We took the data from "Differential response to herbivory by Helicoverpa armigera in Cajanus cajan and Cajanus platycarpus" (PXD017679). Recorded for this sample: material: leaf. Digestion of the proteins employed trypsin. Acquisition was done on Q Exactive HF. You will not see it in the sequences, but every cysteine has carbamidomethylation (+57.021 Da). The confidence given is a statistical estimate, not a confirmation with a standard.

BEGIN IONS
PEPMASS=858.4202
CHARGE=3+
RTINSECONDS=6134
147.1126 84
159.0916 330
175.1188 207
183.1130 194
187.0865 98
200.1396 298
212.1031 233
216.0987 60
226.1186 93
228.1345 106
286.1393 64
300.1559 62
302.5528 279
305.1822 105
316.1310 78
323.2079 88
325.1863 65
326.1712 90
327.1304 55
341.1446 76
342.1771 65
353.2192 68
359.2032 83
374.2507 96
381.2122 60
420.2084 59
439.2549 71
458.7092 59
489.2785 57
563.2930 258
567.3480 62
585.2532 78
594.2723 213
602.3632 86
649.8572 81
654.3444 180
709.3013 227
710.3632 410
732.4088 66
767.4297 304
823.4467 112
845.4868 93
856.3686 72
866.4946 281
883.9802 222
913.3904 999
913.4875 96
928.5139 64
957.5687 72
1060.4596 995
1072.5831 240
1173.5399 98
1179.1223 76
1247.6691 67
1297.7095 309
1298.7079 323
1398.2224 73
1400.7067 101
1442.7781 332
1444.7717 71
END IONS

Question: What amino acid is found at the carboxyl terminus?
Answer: Lysine [K].

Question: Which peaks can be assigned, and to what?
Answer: y1 = 147.11, y2-H2O = 200.14, y3 = 305.18, internal-PDL = 326.17, y4 = 420.21, internal-PDLI = 439.25, y6 = 594.27, b6 = 654.34, y7 = 709.30, b7 = 767.43, y8 = 856.37, b8 = 866.49, y9 = 913.39, y10 = 1060.46, y11 = 1173.54, b13 = 1400.71

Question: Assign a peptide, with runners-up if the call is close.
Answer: AEKPDLIVFTGDNIFGFDSSDSAK
Chance of being right: 99%